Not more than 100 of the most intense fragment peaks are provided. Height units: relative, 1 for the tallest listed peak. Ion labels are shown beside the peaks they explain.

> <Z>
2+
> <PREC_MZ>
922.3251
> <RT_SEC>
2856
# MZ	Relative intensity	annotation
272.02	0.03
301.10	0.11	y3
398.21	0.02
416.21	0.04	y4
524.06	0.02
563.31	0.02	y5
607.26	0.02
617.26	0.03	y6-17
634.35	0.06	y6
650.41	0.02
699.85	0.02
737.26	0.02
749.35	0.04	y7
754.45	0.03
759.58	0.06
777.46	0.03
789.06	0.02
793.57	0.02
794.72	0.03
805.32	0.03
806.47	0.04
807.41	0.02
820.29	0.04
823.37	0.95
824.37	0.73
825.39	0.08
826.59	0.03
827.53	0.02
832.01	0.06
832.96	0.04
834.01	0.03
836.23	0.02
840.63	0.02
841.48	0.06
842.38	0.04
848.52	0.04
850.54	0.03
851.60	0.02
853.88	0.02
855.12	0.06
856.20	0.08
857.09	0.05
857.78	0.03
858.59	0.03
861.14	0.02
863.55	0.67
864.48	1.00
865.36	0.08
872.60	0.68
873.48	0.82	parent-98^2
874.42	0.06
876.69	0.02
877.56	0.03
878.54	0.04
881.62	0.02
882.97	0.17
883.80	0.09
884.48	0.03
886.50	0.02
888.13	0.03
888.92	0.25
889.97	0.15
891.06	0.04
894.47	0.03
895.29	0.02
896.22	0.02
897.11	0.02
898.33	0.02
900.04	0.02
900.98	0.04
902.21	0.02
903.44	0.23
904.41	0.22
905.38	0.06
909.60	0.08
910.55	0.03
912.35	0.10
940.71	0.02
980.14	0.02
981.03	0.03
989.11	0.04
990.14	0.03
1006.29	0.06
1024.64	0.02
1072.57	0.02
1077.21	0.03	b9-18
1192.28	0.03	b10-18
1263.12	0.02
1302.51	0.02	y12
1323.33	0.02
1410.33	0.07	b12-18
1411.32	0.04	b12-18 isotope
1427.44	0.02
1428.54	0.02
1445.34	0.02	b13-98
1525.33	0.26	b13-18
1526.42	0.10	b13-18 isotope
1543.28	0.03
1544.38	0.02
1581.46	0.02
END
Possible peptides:
1. EHC[Carbamidomethyl]DS[Phospho]EGEADAFDPGK (prob. 0.99)
Modified residues: carbamidomethylation on C3 and phosphorylation on S5
Formula: C71H103N20O34PS
Theoretical neutral mass: 1842.6404 Da
Precursor error: -2.6 ppm
Intensity explained: 18%
Bond coverage: 6 of 15
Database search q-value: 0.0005
From protein: Bromodomain-containing protein 9 (Brd9, Q3UQU0)
Location: 99-114
Observed mass: 1842.636 Da
Stretches of unproven order: E1-D4, S5-A9, P14-K16

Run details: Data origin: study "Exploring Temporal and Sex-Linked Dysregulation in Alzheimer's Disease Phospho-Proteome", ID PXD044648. Sample source (organism): Mus musculus. Hippocampus lysed in 2% SDS with protease/phosphatase inhibitors, FASP digestion with LysC/trypsin, C18 desalting, TiO2 phosphopeptide enrichment; 300 ng injected, randomized; NanoAcquity UPLC with Orbitrap Elite LC-MS/MS. Sample details: material: hippocampus; time: 9 months of age; extract: TiO2-enriched phosphopeptides. Proteins were cut into peptides with trypsin. These are CID spectra acquired on LTQ Orbitrap Elite. Fragment tolerance: 0.5 m/z.